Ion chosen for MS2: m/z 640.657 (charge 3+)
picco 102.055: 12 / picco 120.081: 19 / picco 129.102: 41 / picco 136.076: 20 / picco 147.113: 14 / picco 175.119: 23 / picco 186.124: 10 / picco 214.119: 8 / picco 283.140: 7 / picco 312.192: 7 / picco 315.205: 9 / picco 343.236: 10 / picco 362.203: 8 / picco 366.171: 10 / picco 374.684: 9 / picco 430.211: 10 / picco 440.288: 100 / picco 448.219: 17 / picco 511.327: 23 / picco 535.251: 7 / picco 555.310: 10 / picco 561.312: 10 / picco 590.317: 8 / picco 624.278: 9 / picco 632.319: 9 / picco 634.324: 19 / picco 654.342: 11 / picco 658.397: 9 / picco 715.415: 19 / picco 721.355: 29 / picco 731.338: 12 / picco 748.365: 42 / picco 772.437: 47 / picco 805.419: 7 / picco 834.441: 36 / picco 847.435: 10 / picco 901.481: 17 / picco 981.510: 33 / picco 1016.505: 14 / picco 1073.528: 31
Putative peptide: YGKDAVNVGDEGGFAPPVK
P(correct): 99%
Runners-up: -
Chemical formula: C86H130N22O28; Calculated monoisotopic mass: 1918.9425 Da; Matched intensity: 67%; Residues the ladder does not order: Y1-A5, P17-V18
Annotation: y1 (147.113), y3 (343.236), y4 (440.288), y5 (511.327), y6 (658.397), y7 (715.415), y8 (772.437), y9 (901.481), y10 (1016.505), y11 (1073.528), b5 (535.251), b6 (634.324), b7 (748.365), b7++ (374.684), b8 (847.435), y1-H2O (129.102), b7-NH3 (731.338), b7-NH3++ (366.171), internal GK (186.124), internal VN (214.119), imm. E (102.055), imm. F (120.081), imm. Y (136.076)

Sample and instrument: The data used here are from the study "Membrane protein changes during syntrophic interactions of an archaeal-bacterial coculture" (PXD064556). Species in the dataset: Nitratidesulfovibrio vulgaris str. Hildenborough and Methanococcus maripaludis S2. Conditions of this sample: treatment: monoculture; material: whole cells; medium: CCMA medium, anaerobic, 37 °C; time: stationary phase. Digestion was done with trypsin. Fragmentation by HCD; spectra measured on Orbitrap Exploris 480.